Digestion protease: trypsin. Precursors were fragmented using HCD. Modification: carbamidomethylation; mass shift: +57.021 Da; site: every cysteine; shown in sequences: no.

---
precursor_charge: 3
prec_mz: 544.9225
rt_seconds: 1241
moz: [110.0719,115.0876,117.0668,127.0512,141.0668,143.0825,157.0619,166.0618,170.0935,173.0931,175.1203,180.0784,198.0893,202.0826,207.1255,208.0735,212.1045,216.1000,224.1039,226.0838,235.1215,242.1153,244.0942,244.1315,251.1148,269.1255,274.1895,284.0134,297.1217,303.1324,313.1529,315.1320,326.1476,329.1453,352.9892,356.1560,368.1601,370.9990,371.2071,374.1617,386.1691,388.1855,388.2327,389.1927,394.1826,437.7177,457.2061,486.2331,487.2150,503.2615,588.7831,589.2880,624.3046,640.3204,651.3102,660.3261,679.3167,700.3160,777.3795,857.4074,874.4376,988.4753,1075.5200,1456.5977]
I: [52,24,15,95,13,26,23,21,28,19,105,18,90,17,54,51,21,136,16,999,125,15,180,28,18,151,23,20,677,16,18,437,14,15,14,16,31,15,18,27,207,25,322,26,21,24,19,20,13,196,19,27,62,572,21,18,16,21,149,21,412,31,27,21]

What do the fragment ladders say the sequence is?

With a charge of 3+, the precursor at m/z 544.9225 amounts to 1631.746 Da as a neutral molecule.

y series, C-terminal end first, starting from the mass of water plus a proton (19.018):
y1 175.1203: +156.1025 = R
y2 274.1895: +99.0692 = V
y3 388.2327: +114.0432 = N
y4 503.2615: +115.0288 = D
y5 640.3204: +137.0589 = H
y6 777.3795: +137.0591 = H
y7 874.4376: +97.0581 = P
y8 988.4753: +114.0377 = N
y9 1075.5200: +87.0447 = S
End of the y ladder to MH+: 557.23 = a stretch of undetermined residues

b ladder, read from the N-terminal end, beginning with a proton (1.007):
b ion 157.0619: +156.0546 = a stretch of undetermined residues
b ion 244.0942: +87.0323 = S
b ion 315.1320: +71.0378 = A
b ion 386.1691: +71.0371 = A
b ion 457.2061: +71.0370 = A

Across the two ladders, b 457.2061 to the complement of y 1075.5200: 101.03 = T

What the steps support is [156.0546]SAAATSNPHHDNVR; they leave the rest open.

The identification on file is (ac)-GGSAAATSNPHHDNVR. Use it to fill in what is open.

156.0546 = (ac)-GG (calculated 156.053)
Peptide mass: 1631.740 Da (calculated).

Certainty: 0.99
Fragment annotation:
b3-H2O	226.0838
b4-H2O	297.1217
y5	640.3204
b4	315.1320
y7	874.4376
y3	388.2327
b5	386.1691
y4	503.2615
b3	244.0942
y6	777.3795
a3	216.1000
int. PH	235.1215
y1	175.1203
y11++	624.3046
int. PH-CO	207.1255
imm(H)	110.0719
y8	988.4753
b5-H2O	368.1601
int. AAT	244.1315
y10++ isotope	589.2880
y9	1075.5200
y6++	389.1927
int. AA	143.0825
y7++	437.7177
int. AA-CO	115.0876
y2	274.1895
b2	157.0619
int. NP	212.1045
y7-NH3	857.4074
int. PHHDNV	700.3160
y12-NH3++	651.3102
y4-NH3	486.2331
b6	457.2061
int. AT	173.0931
y10++	588.7831
y3-NH3	371.2071
int. SN	202.0826
int. TSN	303.1324
int. DNV	329.1453